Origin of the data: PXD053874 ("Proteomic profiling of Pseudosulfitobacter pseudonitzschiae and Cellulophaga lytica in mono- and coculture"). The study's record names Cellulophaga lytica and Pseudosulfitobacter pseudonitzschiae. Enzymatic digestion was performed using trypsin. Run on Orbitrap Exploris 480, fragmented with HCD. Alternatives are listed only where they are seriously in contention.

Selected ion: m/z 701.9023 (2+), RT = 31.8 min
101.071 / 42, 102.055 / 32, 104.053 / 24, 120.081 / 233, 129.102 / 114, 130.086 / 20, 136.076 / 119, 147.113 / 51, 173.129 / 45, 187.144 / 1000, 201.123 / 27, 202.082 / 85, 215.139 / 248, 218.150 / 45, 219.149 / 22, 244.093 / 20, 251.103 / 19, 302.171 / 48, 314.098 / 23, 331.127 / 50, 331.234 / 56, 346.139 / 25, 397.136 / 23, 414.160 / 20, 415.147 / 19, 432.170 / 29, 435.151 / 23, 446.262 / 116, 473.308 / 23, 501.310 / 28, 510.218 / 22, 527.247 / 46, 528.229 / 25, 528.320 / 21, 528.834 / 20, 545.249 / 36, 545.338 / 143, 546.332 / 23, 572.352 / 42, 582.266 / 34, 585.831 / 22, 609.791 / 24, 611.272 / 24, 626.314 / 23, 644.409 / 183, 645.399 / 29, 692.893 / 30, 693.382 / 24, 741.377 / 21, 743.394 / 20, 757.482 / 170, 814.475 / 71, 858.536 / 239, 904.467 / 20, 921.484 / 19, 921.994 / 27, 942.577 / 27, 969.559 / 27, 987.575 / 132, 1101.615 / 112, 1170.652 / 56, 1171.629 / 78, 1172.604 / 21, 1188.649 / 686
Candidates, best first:
1. TISNETLVVDLAK (90%)
Elemental formula: C61H107N15O22
Precursor error: +13.2 ppm
Cleavages seen: 9 of 12
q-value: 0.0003
Species: Cellulophaga lytica
Assignments:
101.071 / 42 ?, 102.055 / 32 immonium E, 104.053 / 24 ?, 120.081 / 233 ?, 129.102 / 114 y1-18, 130.086 / 20 y1-17, 136.076 / 119 ?, 147.113 / 51 y1, 173.129 / 45 ?, 187.144 / 1000 a2, 201.123 / 27 y2-17, 202.082 / 85 int(SN), 215.139 / 248 b2, 218.150 / 45 y2, 219.149 / 22 ?, 244.093 / 20 int(NE), 251.103 / 19 ?, 302.171 / 48 b3, 314.098 / 23 ?, 331.127 / 50 int(SNE), 331.234 / 56 y3, 346.139 / 25 ?, 397.136 / 23 ?, 414.160 / 20 ?, 415.147 / 19 ?, 432.170 / 29 int(SNET), 435.151 / 23 ?, 446.262 / 116 y4, 473.308 / 23 ?, 501.310 / 28 ?, 510.218 / 22 ?, 527.247 / 46 b5-18, 528.229 / 25 b5-17, 528.320 / 21 ?, 528.834 / 20 ?, 545.249 / 36 ?, 545.338 / 143 ?, 546.332 / 23 ?, 572.352 / 42 ?, 582.266 / 34 ?, 585.831 / 22 ?, 609.791 / 24 ?, 611.272 / 24 ?, 626.314 / 23 ?, 644.409 / 183 ?, 645.399 / 29 ?, 692.893 / 30 prec-18^2, 693.382 / 24 prec-17^2, 741.377 / 21 b7-18, 743.394 / 20 ?, 757.482 / 170 y7, 814.475 / 71 ?, 858.536 / 239 y8, 904.467 / 20 ?, 921.484 / 19 ?, 921.994 / 27 ?, 942.577 / 27 ?, 969.559 / 27 y9-18, 987.575 / 132 y9, 1101.615 / 112 y10, 1170.652 / 56 ?, 1171.629 / 78 y11-17, 1172.604 / 21 ?, 1188.649 / 686 y11